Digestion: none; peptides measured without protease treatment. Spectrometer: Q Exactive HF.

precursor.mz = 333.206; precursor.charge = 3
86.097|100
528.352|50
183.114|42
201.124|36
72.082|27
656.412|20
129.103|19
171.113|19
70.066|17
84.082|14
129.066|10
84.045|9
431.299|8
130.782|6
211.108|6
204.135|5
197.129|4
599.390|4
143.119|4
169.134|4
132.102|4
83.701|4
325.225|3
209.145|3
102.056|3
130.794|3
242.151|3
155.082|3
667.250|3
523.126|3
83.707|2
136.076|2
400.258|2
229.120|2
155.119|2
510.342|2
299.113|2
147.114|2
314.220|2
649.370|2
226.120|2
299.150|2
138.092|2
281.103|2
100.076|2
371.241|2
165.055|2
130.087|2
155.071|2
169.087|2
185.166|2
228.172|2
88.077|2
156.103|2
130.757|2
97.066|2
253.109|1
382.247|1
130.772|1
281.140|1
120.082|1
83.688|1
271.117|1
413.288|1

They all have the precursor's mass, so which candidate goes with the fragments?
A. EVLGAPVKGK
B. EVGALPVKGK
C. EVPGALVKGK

Choose A, EVLGAPVKGK. Matched ions (b and y): 7 for A, 5 for B and 4 for C.

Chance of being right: 0.99
Fragment matches: [(86.097, "imm L/I"), (528.352, "y5"), (201.124, "a2"), (72.082, "imm V"), (656.412, "y7"), (129.103, "y1-H2O"), (171.113, "internal-LG"), (70.066, "imm P"), (84.082, "imm K-NH3"), (129.066, "internal-GA"), (84.045, "imm E-H2O"), (431.299, "y4"), (211.108, "b2-H2O"), (204.135, "y2"), (197.129, "internal-PV"), (599.390, "y6"), (143.119, "internal-LG-CO"), (169.134, "internal-PV-CO"), (325.225, "internal-PVK"), (102.056, "a1"), (242.151, "internal-LGA"), (229.120, "b2"), (147.114, "y1"), (314.220, "y3-H2O"), (226.120, "internal-GAP"), (130.087, "y1-NH3"), (228.172, "internal-VK"), (382.247, "internal-PVKG"), (413.288, "y4-H2O")]